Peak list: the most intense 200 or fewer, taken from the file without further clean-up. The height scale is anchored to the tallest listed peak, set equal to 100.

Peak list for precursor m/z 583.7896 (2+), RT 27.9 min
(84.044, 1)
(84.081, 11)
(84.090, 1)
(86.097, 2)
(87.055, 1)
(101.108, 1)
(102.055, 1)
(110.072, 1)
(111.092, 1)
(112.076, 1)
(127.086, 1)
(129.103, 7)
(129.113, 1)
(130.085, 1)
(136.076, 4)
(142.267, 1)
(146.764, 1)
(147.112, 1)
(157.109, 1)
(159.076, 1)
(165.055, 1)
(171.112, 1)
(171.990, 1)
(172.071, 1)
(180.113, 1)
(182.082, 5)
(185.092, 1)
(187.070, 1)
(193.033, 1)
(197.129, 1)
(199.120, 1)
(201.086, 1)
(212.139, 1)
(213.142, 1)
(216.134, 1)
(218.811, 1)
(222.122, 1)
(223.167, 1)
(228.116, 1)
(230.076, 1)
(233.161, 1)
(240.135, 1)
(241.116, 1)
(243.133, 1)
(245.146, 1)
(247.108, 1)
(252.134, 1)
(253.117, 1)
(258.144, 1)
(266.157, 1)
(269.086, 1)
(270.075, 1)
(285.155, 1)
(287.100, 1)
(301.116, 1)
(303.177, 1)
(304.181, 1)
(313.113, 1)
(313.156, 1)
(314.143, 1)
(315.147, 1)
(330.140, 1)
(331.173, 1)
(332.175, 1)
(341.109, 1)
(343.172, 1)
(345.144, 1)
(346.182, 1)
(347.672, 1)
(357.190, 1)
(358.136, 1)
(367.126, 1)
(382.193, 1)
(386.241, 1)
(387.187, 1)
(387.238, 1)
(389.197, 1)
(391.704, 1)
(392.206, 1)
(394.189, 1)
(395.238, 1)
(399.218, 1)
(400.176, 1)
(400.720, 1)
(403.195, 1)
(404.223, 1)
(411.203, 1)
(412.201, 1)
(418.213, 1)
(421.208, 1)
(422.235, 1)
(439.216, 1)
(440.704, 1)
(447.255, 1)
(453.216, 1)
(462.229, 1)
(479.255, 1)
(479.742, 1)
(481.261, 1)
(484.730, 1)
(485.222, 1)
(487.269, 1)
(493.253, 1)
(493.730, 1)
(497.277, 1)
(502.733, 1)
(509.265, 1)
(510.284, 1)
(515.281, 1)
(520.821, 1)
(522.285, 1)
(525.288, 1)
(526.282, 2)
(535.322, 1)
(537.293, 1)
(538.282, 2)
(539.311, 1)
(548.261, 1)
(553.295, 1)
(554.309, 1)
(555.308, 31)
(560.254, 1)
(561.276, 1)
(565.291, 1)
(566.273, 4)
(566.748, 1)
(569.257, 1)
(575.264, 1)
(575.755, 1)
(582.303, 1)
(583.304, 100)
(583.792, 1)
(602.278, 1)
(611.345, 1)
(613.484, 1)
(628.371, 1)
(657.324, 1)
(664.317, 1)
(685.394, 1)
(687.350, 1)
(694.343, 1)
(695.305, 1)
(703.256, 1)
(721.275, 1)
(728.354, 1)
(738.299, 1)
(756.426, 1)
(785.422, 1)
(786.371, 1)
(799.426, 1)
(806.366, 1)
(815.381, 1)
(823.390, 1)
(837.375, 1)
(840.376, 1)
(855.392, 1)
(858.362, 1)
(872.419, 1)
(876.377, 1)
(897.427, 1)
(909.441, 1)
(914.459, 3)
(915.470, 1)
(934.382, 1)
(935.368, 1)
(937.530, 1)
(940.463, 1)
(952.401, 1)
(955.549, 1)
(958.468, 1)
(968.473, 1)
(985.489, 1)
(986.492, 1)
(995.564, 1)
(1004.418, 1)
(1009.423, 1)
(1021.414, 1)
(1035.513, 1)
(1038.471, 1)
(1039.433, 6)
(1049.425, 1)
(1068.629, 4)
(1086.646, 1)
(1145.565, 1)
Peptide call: KEKELGNDAY
Confidence: 99%
PTMs: none; Formula: C50H79N13O19; Error: +2.7 ppm; Bonds covered: 9 of 9; Protein match: Stress-induced-phosphoprotein 1 (STIP1, P31948); Protein positions: 227-236
Annotated peaks: 84.044 = E-H2O immonium | 84.081 = K-NH3 immonium | 86.097 = L/I immonium | 87.055 = N immonium | 101.108 = a1 | 102.055 = E immonium | 136.076 = Y immonium | 182.082 = y1 | 240.135 = b2-H2O | 241.116 = b2-NH3 | 253.117 = y2 | 258.144 = b2 | 386.241 = b3 | 391.704 = b7-NH3^2 | 484.730 = b9-NH3^2 | 493.253 = b9^2 | 497.277 = b4-H2O | 515.281 = b4 | 575.264 = precursor-NH3^2 | 583.792 = precursor^2 | 611.345 = b5-NH3 | 628.371 = b5 | 685.394 = b6 | 799.426 = b7 | 897.427 = b8-NH3 | 909.441 = y8 | 914.459 = b8 | 915.470 = b8+i | 968.473 = b9-NH3 | 985.489 = b9 | 986.492 = b9+i | 1038.471 = y9

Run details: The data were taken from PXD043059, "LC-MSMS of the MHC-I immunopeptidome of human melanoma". Organism of origin: Homo sapiens. Sample conditions: extract: MHC class I immunoprecipitated peptides. The samples were not digested with a protease. Acquisition was done on orbitrap.